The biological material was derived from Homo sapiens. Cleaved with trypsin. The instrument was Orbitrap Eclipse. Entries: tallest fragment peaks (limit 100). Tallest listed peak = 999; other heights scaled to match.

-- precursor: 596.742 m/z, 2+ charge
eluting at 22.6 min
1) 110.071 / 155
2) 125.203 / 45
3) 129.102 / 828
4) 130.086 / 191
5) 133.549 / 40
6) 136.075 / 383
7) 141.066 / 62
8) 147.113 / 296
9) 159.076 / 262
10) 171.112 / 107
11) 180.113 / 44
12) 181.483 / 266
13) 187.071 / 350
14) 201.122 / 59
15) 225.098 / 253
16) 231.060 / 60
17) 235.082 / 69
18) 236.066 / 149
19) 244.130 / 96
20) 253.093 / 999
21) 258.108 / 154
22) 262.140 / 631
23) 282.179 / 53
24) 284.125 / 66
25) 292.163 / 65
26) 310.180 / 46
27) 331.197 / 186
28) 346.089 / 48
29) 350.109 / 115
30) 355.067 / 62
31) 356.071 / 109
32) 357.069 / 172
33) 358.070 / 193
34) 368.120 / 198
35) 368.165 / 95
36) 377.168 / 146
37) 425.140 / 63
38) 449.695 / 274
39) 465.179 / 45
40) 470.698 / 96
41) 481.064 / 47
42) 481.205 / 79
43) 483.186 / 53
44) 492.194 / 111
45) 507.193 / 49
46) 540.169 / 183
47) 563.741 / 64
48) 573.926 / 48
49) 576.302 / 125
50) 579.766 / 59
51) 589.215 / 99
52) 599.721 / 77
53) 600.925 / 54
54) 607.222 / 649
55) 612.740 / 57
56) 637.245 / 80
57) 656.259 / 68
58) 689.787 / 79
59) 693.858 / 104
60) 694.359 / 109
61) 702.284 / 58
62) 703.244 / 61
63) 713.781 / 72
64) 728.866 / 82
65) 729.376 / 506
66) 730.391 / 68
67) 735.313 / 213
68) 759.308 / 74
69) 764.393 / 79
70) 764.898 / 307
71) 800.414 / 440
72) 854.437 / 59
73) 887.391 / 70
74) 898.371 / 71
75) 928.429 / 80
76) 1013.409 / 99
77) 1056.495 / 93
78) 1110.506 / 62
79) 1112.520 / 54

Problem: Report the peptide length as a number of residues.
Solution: Length: 10 residues.

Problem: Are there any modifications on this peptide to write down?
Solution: Modifications to report: none.

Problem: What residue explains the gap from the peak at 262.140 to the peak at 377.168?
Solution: Spacing 115.028 -> aspartate (D), residue mass 115.027.

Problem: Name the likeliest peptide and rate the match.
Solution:
- HSYPSEDDDK	near certain, 98%

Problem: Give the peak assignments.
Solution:
mz,ion
147.113,y1
262.140,y2
377.168,y3
492.194,y4
225.098,b2
129.102,y1-18
130.086,y1-17
244.130,y2-18
110.071,Imm-H
136.075,Imm-Y